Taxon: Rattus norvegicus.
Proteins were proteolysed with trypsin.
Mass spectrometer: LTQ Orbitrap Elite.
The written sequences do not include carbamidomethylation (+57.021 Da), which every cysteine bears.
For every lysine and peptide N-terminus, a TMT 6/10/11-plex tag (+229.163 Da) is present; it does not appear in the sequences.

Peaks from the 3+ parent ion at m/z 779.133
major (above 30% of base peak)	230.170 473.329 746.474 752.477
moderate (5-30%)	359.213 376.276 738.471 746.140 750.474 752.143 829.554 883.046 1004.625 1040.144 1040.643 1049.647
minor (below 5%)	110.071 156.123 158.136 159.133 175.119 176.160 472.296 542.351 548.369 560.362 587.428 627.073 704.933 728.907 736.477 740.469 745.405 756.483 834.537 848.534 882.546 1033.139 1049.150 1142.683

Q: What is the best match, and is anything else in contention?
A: EIKPSEKPVS(ph)PK
Match confidence: 0.99

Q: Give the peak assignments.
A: 230.170 = whole tag, 359.213 = b_1, 376.276 = y_1, 472.296 = b_2, 473.329 = y_2, 542.351 = y_3-H3PO4, 548.369 = y_6-H3PO4(2+), 704.933 = y_9-H3PO4(2+), 738.471 = y_5-H3PO4, 745.405 = y_9-NH3(2+), 746.474 = precursor-H3PO4(3+), 750.474 = b_7(2+), 829.554 = b_3, 848.534 = b_9(2+), 883.046 = b_10-H3PO4(2+), 1142.683 = b_6

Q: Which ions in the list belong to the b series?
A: b1, b2, b3, b6, b7 and b9.